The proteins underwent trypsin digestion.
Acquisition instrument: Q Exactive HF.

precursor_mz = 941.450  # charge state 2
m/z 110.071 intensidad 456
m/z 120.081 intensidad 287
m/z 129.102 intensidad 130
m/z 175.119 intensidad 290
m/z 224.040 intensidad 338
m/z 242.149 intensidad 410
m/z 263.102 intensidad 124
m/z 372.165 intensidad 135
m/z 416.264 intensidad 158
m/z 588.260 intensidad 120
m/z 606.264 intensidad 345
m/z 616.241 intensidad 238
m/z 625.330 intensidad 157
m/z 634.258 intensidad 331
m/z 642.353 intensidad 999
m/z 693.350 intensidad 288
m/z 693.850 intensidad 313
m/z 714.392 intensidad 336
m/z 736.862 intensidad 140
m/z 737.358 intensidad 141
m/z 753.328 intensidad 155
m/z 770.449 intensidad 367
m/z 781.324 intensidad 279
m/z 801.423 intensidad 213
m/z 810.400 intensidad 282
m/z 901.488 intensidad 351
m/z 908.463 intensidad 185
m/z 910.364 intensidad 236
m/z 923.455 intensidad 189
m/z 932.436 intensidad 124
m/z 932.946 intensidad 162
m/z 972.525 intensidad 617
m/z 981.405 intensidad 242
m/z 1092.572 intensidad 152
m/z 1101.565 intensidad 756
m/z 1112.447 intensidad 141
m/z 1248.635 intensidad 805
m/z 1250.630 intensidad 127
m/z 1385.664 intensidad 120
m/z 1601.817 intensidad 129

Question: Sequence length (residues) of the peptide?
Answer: Length: 15 residues.

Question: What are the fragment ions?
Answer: 110.071 (imm. H); 120.081 (imm. F); 175.119 (y1); 242.149 (internal QI); 263.102 (b2); 372.165 (internal FSH); 416.264 (y3); 606.264 (a5); 625.330 (y5-NH3); 634.258 (b5); 642.353 (y5); 693.350 (y11(2+)); 693.850 (y11(2+) isotope); 736.862 (y12(2+)); 737.358 (y12(2+) isotope); 753.328 (a6); 770.449 (y6); 781.324 (b6); 810.400 (y13(2+)); 901.488 (y7); 910.364 (b7); 932.436 (precursor-H2O(2+)); 932.946 (precursor-H2O(2+) isotope); 972.525 (y8); 981.405 (b8); 1101.565 (y9); 1112.447 (b9); 1248.635 (y10)

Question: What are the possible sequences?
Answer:
#1 FDFSHFEAMKPEQIR, confident